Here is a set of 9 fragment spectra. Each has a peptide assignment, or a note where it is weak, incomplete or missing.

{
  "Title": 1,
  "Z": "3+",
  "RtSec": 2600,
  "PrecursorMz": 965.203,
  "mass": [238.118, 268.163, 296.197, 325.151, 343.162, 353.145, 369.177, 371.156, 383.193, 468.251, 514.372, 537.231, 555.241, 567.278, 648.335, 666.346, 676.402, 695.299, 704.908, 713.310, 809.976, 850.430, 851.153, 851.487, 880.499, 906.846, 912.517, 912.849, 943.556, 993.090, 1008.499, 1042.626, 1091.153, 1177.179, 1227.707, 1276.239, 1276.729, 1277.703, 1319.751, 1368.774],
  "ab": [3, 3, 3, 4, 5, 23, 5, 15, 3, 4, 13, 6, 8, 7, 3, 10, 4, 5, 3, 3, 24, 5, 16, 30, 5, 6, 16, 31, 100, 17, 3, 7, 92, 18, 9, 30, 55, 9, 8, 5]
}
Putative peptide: ASPSPTD(+57.02)PVVPAVPIGPPPAGFRDILLR (40%)
Explained peaks: b3-H2O (238.12), int. PVV (296.20), b4-H2O (325.15), b4 (343.16), int. PTD(+57.02)-H2O (353.15), int. D(+57.02)PV (369.18), int. PTD(+57.02) (371.16), int. PSPT (383.19), y4 (514.37), int. PSPTD(+57.02) (555.24), int. PTD(+57.02)PV (567.28), int. PTD(+57.02)PVV (666.35), y12++ (676.40), b7-H2O (695.30), y13++ (704.91), b7 (713.31), y15++ (809.98), y26+++ (912.52), y26+++ M+1 (912.85), y18++ (943.56), y19++ (993.09), b10 (1008.50), y20++ (1042.63), y21++ (1091.15), y22++ (1177.18), y23++ (1227.71), y24++ (1276.24), y25++ (1319.75)

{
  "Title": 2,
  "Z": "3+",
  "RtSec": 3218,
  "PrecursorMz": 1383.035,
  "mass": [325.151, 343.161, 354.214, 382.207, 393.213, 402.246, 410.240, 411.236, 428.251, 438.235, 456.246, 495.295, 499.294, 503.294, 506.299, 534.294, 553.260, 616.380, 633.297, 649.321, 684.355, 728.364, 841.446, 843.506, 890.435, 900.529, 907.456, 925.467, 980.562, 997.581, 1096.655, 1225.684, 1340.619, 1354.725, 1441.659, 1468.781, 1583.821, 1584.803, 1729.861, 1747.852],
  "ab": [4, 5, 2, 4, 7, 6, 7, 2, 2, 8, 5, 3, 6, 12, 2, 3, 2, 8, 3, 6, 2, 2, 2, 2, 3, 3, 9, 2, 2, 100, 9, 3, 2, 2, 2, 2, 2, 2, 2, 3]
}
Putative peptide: no reliable match

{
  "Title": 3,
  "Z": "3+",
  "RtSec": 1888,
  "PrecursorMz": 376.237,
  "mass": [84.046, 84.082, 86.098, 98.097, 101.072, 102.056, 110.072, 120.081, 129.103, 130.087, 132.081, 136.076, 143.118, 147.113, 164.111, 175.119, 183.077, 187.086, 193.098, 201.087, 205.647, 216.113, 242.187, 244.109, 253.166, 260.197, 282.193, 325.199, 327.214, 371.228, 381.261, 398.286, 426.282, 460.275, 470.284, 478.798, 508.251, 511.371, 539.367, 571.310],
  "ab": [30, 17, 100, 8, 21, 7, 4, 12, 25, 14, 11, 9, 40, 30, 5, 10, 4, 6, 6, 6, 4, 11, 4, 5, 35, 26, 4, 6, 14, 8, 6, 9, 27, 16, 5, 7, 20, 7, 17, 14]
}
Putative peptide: (+57.02)-LRVLQAELK (85%)
Modifications: carbamidomethylation on the N-terminus; Molecular formula: C50H91N15O14; Matched intensity: 74%; Bonds covered: 7 of 8; Source protein: Acetyl-CoA carboxylase 1 (ACACA, Q13085)
Explained peaks: E-H2O immonium (84.05), K-NH3 immonium (84.08), L/I immonium (86.10), Q immonium (101.07), E immonium (102.06), y1-H2O (129.10), y1-NH3 (130.09), a1 (143.12), y1 (147.11), b2++ (164.11), int. AE-H2O (183.08), int. AE (201.09), y2-H2O (242.19), y2 (260.20), b2 (327.21), y3-H2O (371.23), a3 (398.29), b3 (426.28), y4 (460.28), y8-NH3++ (470.28), y8++ (478.80), a4 (511.37), b4 (539.37), y5-NH3 (571.31)

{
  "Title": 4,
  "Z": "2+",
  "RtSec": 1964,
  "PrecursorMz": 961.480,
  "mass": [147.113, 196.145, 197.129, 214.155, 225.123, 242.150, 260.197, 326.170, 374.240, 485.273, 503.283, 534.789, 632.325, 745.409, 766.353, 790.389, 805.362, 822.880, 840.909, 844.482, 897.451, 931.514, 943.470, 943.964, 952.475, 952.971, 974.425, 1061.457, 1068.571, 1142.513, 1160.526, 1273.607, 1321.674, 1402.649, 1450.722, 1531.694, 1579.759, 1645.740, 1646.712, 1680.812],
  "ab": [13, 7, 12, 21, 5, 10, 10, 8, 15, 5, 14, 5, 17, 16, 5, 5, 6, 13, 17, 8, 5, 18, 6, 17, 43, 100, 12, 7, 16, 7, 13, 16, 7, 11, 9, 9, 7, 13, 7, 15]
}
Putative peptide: QLTEED(-18.01)GVHSVIEENIK (85%)
Modifications: dehydration on D6; Molecular formula: C82H132N22O31; Matched intensity: 89%; Bonds covered: 14 of 16; Source protein: Acetyl-CoA carboxylase 1 (ACACA, Q13085)
Explained peaks: y1 (147.11), a2 (214.16), b2-NH3 (225.12), b2 (242.15), y2 (260.20), b3-NH3 (326.17), y3 (374.24), y4-H2O (485.27), y4 (503.28), y9++ (534.79), y5 (632.33), y6 (745.41), b14-NH3++ (766.35), y14++ (790.39), b15-H2O++ (822.88), y15++ (840.91), y7 (844.48), y16++ (897.45), y8 (931.51), parent-H2O++ (952.48), parent-NH3++ (952.97), b9-NH3 (974.43), b10-NH3 (1061.46), y9 (1068.57), b11-NH3 (1160.53), b12-NH3 (1273.61), y12 (1321.67), b13-NH3 (1402.65), y13 (1450.72), b14-NH3 (1531.69), y14 (1579.76), b15-NH3 (1645.74), y15 (1680.81)

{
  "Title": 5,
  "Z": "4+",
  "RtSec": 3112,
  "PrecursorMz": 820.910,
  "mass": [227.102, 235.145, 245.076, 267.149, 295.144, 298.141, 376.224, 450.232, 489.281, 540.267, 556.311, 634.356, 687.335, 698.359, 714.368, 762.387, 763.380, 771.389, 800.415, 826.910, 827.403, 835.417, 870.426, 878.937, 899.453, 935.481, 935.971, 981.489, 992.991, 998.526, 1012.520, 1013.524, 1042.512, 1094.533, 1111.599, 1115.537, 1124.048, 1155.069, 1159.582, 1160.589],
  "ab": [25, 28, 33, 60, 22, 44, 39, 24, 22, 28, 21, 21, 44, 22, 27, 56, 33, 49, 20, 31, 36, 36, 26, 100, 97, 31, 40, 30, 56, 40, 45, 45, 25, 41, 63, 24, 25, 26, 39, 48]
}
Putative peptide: FFPEAIEFIDEALSQNC(+57.02)GVLVHC(+57.02)LAGVSR isolated at M+2 (90%)
Modifications: carbamidomethylation on C17 and carbamidomethylation on C23; Molecular formula: C146H224N38O44S2; Matched intensity: 61%; Bonds covered: 13 of 28; Source protein: Dual specificity protein phosphatase 9 (DUSP9, Q99956)
Explained peaks: int. PE (227.10), int. DE (245.08), a2 (267.15), b2 (295.14), int. PEA (298.14), y8++ (450.23), y5 (489.28), int. PEAIE (540.27), y10++ (556.31), y12++ (634.36), int. PEAIEF (687.34), y13++ (714.37), y7 (762.39), y14++ (771.39), y15-NH3++ (826.91), y15++ (835.42), y16-NH3++ (870.43), y16++ (878.94), y8 (899.45), y17++ (935.48), b8 (981.49), y9 (998.53), y10 (1111.60)

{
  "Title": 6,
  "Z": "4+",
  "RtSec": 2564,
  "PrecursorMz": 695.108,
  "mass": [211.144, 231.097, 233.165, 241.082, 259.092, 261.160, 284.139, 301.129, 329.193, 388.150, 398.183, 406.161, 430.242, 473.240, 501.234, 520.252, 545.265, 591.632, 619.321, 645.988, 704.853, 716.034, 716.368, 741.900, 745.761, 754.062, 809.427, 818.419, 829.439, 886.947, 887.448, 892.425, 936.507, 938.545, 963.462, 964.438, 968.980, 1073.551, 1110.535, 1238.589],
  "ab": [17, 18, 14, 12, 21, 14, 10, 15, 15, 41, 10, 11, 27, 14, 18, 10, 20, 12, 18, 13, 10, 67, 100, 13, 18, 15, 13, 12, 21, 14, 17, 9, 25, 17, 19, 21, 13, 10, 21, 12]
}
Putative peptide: EEFLIPIYHQVAVQFAD(-18.01)LHDTPGR (80%)
Explained peaks: int. IP (211.14), a2 (231.10), int. FL-CO (233.17), b2-H2O (241.08), b2 (259.09), int. FL (261.16), int. YH (301.13), y3 (329.19), b3-H2O (388.15), b3 (406.16), y4 (430.24), b4-H2O (501.23), y5 (545.27), y16+++ (591.63), y17+++ (645.99), y13++ (704.85), y19+++ (716.03), y19+++ M+1 (716.37), y15++ (818.42), y16++ (886.95), y16++ M+1 (887.45), y8 (892.43), y9 (963.46), y19++ (1073.55), y10 (1110.54), y11 (1238.59)

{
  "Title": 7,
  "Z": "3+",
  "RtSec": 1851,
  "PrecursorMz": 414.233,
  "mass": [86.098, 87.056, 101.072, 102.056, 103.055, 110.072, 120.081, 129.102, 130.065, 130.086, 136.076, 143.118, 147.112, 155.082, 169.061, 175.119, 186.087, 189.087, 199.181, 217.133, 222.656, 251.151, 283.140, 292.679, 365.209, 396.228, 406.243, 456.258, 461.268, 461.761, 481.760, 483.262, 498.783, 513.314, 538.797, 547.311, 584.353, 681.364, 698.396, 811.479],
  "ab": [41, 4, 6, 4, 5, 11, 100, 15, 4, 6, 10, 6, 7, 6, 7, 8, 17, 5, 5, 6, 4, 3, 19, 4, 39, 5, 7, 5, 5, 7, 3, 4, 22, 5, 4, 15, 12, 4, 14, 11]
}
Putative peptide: FPGQLNAD(-18.01)LRK (85%)
Modifications: dehydration on D8; Molecular formula: C56H89N17O15; Matched intensity: 83%; Bonds covered: 7 of 10
Explained peaks: L/I immonium (86.10), N immonium (87.06), Q immonium (101.07), F immonium (120.08), y1-H2O (129.10), y1-NH3 (130.09), y1 (147.11), int. PG (155.08), int. AD(-18.01) (169.06), int. GQ (186.09), a2 (217.13), int. PGQ (283.14), y5++ (292.68), y10+++ (365.21), y7++ (406.24), y8-H2O++ (461.27), y8-NH3++ (461.76), y9++ (498.78), y4 (513.31), y10-NH3++ (538.80), y10++ (547.31), y5 (584.35), y6-NH3 (681.36), y6 (698.40), y7 (811.48)

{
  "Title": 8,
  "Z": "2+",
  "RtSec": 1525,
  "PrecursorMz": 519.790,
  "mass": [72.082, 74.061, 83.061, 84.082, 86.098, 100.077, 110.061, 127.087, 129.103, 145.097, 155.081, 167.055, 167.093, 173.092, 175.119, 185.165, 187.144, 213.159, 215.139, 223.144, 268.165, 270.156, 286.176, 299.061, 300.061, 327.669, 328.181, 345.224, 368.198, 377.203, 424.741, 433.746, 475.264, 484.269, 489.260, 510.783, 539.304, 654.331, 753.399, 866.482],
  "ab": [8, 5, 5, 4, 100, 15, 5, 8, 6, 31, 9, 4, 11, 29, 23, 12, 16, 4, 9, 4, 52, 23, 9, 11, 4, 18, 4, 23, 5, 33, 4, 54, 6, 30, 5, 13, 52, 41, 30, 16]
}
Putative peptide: ATLVDH(+57.02)GIR (75%)
Explained peaks: V immonium (72.08), T immonium (74.06), L/I immonium (86.10), a2 (145.10), b2-H2O (155.08), b2 (173.09), y1 (175.12), int. LV-CO (185.17), int. TL-CO (187.14), int. LV (213.16), int. TL (215.14), b3-H2O (268.17), y4++ (270.16), b3 (286.18), y5++ (327.67), y3 (345.22), y6-H2O++ (368.20), y6++ (377.20), y7-H2O++ (424.74), y7++ (433.75), y8-H2O++ (475.26), y8++ (484.27), parent-H2O++ (510.78), y4 (539.30), y5 (654.33), y6 (753.40), y7 (866.48)

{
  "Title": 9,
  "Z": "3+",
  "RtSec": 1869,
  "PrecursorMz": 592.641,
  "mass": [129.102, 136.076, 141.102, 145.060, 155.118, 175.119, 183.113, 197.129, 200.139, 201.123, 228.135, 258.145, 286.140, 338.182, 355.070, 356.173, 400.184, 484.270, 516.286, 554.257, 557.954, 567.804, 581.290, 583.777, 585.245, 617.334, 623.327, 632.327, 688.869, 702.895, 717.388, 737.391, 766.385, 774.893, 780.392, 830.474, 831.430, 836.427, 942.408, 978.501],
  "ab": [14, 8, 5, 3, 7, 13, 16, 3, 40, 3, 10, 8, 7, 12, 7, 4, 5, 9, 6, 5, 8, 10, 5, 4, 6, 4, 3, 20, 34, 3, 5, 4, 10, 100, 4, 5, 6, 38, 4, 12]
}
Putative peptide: NLD(+57.02)IERPTYTNLNR (90%)
Modifications: carbamidomethylation on D3; Molecular formula: C75H122N24O26; Matched intensity: 64%; Bonds covered: 10 of 13
Explained peaks: Y immonium (136.08), y1 (175.12), a2 (200.14), b2 (228.14), int. LD(+57.02)-CO (258.15), int. LD(+57.02) (286.14), b3 (400.18), y4 (516.29), y9++ (567.80), y5 (617.33), y10-H2O++ (623.33), y10++ (632.33), y11++ (688.87), y12-NH3++ (766.39), y12++ (774.89), y6 (780.39), y13++ (831.43), y8 (978.50)

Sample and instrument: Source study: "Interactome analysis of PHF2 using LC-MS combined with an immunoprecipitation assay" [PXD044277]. This one is from Homo sapiens. Recorded for this sample: strain: HepG2; material: cells; genotype: overexpression of Flag/SBP-tagged PHF2; extract: streptavidin affinity pull-down; treatment: bait: Flag/SBP-PHF2. Digested with trypsin. Tandem mass spectra were obtained on Q Exactive by means of HCD fragmentation.